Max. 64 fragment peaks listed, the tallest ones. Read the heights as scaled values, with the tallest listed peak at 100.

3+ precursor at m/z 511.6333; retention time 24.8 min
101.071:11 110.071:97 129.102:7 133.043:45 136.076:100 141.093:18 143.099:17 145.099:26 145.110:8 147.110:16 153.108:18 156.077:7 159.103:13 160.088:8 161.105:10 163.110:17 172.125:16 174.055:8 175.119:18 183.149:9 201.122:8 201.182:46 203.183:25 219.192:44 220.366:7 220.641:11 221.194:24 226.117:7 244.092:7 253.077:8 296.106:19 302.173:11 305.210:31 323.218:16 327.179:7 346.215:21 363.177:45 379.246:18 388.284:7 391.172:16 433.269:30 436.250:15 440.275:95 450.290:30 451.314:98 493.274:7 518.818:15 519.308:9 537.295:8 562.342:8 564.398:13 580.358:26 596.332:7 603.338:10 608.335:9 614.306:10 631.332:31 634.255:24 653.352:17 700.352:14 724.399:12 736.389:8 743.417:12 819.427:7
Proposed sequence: [+304.2054]-QYGASGTIK[+304.2054]
Match confidence: 99%
PTMs: an iTRAQ 8-plex tag on the N-terminus and an iTRAQ 8-plex tag on K9 | Molecular formula: C54[13C]14H113N17[15N]2O20 | Share of listed intensity explained: 23% | Protein match: Innexin (inx, A0A423TV66) | Location: 244-252 | Termini: one end was not made by the enzyme | Order not shown by the fragments: A4-T7
Explained peaks:
imm. Y	136.076
y1+	451.314
whole tag	305.210
b1+	433.269
b3+	653.352
y2+	564.398
imm. Q	101.071
b2+	596.332

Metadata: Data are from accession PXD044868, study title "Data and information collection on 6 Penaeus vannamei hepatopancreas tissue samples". The sample was obtained from Penaeus vannamei. Recorded for this sample: material: hepatopancreas; treatment: white spot syndrome virus infection; time: 12 h post infection. The proteins had been digested by trypsin. Acquired on Q Exactive HF.